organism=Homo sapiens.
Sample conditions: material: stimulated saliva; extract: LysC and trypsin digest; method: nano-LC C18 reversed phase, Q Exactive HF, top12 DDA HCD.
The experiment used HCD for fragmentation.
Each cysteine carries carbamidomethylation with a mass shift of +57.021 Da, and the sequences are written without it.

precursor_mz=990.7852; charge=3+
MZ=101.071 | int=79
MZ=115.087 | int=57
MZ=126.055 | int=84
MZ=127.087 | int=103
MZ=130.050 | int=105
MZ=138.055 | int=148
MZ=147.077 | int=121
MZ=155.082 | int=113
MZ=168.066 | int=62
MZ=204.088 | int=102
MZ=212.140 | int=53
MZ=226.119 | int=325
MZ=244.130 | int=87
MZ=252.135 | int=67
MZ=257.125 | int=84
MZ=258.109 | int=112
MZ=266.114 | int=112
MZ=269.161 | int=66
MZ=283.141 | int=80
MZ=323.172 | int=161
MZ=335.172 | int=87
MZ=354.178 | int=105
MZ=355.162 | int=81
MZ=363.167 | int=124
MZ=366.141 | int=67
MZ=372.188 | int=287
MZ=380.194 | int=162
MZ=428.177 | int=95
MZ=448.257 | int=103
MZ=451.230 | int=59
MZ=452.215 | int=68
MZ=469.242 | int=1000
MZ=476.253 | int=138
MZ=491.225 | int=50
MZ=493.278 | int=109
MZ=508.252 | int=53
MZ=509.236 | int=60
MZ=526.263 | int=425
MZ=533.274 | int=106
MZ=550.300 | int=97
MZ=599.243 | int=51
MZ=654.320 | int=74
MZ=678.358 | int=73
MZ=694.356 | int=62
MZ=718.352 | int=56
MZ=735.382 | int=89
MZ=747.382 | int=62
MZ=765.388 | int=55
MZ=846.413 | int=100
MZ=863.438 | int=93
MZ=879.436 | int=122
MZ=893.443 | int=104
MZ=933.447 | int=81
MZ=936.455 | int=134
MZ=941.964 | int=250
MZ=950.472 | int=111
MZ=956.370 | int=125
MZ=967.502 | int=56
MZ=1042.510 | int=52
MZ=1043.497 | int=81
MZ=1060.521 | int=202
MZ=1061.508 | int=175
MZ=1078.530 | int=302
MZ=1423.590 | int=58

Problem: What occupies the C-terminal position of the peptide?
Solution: It is glutamine (Q).

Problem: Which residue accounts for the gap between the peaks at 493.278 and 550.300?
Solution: The two peaks differ by 57.022; this matches glycine (G), residue mass 57.021.

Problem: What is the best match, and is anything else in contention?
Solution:
* QGPPLGGQQSQPSAGDGNQDDGPQQGPPQQ, high, 99%

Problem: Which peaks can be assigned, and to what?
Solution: a1 at 101.07; internal-GP-CO at 127.09; y1-NH3 at 130.05; y1 at 147.08; internal-GP at 155.08; internal-QP at 226.12; internal-GPP at 252.14; y2-H2O at 257.13; y2-NH3 at 258.11; b3-NH3 at 266.11; b3 at 283.14; internal-PPQ at 323.17; y3-H2O at 354.18; y3-NH3 at 355.16; b4-NH3 at 363.17; y3 at 372.19; b4 at 380.19; internal-PSAGD at 428.18; y4-H2O at 451.23; y4-NH3 at 452.22; y4 at 469.24; b5-NH3 at 476.25; b5 at 493.28; internal-PQQGP at 508.25; y5-NH3 at 509.24; y5 at 526.26; b6-NH3 at 533.27; b6 at 550.30; y6 at 654.32; b8-NH3 at 718.35; b8 at 735.38; b9-NH3 at 846.41; b9 at 863.44; y8 at 879.44; b10-NH3 at 933.45; y9 at 936.46; b10 at 950.47; b11-H2O at 1060.52; b11-NH3 at 1061.51; b11 at 1078.53

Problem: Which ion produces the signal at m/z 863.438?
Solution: m/z 863.438: b9, the first 9 residues (QGPPLGGQQ), charge 1+.